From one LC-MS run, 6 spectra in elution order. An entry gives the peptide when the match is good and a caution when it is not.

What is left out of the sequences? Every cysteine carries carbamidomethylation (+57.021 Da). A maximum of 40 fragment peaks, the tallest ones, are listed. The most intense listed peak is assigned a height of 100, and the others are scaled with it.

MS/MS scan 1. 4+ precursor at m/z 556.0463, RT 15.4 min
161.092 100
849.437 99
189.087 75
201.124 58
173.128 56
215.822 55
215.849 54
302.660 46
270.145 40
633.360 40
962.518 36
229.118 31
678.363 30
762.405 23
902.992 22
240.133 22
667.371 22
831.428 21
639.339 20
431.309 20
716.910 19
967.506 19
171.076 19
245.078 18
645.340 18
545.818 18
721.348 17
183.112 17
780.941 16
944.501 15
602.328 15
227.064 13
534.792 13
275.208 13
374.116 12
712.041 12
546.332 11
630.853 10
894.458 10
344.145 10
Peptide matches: unknown

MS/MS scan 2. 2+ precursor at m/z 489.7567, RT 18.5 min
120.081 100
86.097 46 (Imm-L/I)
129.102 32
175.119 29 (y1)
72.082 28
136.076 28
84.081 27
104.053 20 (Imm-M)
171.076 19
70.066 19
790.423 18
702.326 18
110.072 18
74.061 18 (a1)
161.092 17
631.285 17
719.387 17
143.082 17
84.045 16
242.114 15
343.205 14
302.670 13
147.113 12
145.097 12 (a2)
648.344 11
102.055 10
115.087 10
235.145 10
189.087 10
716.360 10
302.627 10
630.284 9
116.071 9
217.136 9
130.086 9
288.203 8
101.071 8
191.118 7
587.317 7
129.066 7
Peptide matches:
1. TAMTTNLAR, unlikely

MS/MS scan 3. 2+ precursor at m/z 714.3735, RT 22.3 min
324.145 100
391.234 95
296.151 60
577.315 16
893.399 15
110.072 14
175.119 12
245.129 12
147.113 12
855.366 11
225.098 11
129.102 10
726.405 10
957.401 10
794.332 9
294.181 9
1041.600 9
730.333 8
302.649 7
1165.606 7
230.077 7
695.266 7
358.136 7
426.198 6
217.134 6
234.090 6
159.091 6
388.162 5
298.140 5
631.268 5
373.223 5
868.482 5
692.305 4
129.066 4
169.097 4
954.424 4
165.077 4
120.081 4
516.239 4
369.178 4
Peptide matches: not identified

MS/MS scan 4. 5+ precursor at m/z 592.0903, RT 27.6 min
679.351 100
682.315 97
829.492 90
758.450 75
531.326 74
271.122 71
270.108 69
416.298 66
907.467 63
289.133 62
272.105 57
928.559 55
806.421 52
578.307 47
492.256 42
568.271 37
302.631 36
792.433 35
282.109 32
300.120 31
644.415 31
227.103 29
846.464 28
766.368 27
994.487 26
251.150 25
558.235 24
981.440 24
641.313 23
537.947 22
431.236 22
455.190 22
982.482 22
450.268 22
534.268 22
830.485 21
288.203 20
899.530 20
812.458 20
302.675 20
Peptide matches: no reliable match

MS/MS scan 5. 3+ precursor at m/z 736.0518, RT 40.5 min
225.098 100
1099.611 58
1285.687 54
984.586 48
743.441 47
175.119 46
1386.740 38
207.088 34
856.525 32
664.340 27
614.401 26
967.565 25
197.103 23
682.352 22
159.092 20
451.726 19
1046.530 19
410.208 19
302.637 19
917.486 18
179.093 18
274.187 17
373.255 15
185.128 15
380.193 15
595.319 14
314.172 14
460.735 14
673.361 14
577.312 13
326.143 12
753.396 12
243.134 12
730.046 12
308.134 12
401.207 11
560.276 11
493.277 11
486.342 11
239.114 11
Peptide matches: no reliable match
Several fragments fit a peptide of similar m/z: IAELEMLLQQER (2+), giving 175.119 -> y1 | 185.128 -> b2 | 314.172 -> b3 | 560.276 -> y4 | 673.361 -> y5 | 917.486 -> y7 | 1046.530 -> y8

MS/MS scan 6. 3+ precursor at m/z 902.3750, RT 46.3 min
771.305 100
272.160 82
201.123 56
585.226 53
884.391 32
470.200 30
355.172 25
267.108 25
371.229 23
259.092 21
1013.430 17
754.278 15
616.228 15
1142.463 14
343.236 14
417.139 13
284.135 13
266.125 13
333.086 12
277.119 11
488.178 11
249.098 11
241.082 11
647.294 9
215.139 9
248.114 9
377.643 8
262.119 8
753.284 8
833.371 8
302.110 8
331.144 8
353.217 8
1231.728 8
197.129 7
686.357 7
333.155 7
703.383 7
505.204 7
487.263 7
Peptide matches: unassigned

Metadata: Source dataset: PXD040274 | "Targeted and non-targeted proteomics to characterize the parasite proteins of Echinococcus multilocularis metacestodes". Source species: Echinococcus multilocularis. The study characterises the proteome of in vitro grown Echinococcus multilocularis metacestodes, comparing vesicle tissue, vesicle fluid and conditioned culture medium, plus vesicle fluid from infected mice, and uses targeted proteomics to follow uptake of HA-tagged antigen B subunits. Experimental condition: material: metacestode vesicle tissue; method: nanoLC C18, Q Exactive, data-dependent label-free. Digestion: trypsin. Fragmentation was done with HCD.